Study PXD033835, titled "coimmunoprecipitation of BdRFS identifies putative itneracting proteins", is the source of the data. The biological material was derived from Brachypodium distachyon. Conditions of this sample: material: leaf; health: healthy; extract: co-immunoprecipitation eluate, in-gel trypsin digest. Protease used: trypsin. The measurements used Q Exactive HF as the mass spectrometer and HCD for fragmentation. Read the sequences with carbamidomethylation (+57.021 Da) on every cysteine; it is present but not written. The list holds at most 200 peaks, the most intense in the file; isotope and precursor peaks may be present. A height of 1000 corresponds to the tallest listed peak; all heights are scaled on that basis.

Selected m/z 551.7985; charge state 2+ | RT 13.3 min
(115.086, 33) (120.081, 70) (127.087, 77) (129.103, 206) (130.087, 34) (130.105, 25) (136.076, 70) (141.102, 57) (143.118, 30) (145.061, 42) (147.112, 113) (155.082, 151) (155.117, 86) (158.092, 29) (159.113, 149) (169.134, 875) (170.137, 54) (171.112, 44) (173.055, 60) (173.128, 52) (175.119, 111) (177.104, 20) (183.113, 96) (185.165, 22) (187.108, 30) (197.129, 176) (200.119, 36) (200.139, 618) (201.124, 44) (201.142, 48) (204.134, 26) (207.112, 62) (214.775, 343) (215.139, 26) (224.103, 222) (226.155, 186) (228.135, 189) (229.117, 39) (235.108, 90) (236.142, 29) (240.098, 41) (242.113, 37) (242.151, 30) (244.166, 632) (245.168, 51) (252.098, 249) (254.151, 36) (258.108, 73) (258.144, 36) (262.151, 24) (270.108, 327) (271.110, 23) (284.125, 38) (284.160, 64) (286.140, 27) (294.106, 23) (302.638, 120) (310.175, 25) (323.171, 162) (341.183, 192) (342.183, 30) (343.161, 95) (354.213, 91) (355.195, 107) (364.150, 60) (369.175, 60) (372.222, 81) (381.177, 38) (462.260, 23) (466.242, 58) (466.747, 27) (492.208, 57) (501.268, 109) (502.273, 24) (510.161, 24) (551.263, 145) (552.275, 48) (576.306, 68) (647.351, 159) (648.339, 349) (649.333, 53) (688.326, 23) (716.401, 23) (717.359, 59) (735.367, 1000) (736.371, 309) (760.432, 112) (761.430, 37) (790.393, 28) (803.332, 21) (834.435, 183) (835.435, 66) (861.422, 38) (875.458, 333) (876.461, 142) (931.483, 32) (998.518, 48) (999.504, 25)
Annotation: 158.092: y1-NH3; 175.119: y1; 200.139: a2; 201.142: a2 iso1; 228.135: b2; 262.151: y2; 343.161: b3; 576.306: y5; 647.351: y6; 760.432: y7; 761.430: y7 iso1; 875.458: y8; 876.461: y8 iso1
Best candidate: NIDIANTVSR
Probability correct: 0.99
Not ruled out: n/a
Mods: none
Elemental formula: C45H79N15O17
Theoretical neutral mass: 1101.5778 Da
Precursor error: +4.2 ppm
Share of listed intensity explained: 18%
Cleavages seen: 6 of 9
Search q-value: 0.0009
Species: Brachypodium distachyon
Order not shown by the fragments: N1-I2, N6-V8
Probable co-eluting peptide: DGPVSFEQPK/2 at m/z 552.27, with 147.112: y1; 173.055: b2; 244.166: y2; 270.108: b3; 369.175: b4; 372.222: y3; 501.268: y4; 648.339: y5; 735.367: y6; 834.435: y7; 931.483: y8